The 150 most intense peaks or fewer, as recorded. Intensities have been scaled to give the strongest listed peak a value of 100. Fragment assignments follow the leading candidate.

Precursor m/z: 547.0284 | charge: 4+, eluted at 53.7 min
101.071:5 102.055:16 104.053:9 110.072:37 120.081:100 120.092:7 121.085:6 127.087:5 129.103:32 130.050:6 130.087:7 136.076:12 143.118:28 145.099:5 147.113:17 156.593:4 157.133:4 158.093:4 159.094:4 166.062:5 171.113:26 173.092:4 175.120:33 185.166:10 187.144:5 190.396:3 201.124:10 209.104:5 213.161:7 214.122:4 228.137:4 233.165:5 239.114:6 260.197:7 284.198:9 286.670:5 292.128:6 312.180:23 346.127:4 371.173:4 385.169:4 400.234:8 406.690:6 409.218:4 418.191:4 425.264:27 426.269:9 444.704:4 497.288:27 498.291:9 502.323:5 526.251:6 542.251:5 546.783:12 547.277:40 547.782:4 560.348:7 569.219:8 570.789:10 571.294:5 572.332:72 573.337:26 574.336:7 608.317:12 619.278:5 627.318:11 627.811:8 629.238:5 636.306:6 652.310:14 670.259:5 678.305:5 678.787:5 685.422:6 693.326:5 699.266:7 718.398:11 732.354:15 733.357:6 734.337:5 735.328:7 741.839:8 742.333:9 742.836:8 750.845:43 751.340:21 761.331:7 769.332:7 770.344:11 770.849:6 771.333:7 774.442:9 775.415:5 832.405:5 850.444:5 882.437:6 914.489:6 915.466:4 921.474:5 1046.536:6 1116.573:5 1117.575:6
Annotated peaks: 175.120: y1 +R, 312.180: y2 +H, 156.593: y2++, 425.264: y3 +L, 572.332: y4 +F, 286.670: y4++, 685.422: y5 +I, 914.489: y7 +ND, 1116.573: y9 +AM, 627.318: y10++ +H, 619.278: b6, 732.354: b7 +I, 570.789: b11++, 636.306: b12++ +M, 693.326: b13++ +N, 750.845: b14++ +D, 158.093: y1-NH3, 775.415: y13-NH3++, 741.839: b14-H2O++, 742.333: b14-NH3++, 185.166: int IV-CO, 201.124: int SI, 209.104: int HA, 213.161: int IV, 239.114: int TH, 409.218: int VTHA, 104.053: imm M, 110.072: imm H, 120.081: imm F, 121.085: imm F isotope, 426.269: y3 isotope, 571.294: b11++ isotope, 573.337: y4 isotope, 574.336: y4 2nd isotope, 733.357: b7 isotope, 742.836: b14-NH3++ isotope, 751.340: b14++ isotope, 1117.575: y9 isotope
Putative peptide: KDSNSSIVTHAMNDIFLHR
Assignment confidence: 99%
Alternative assignments: none in contention
Modified residues: none
Precursor error: +4.5 ppm
Matched intensity: 52%
Bond coverage: 12 of 18
Protein match: NADH kinase POS5, mitochondrial (POS5, Q06892)
Location: 214-232
Order not shown by the fragments: K1-S6, V8-T9

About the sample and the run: The sample comes from Saccharomyces cerevisiae. Recorded for this sample: material: mitochondria; genotype: wild type; method: Orbitrap Exploris 480, DDA positive mode. Digestion of the proteins employed trypsin. How were the ions fragmented? By HCD.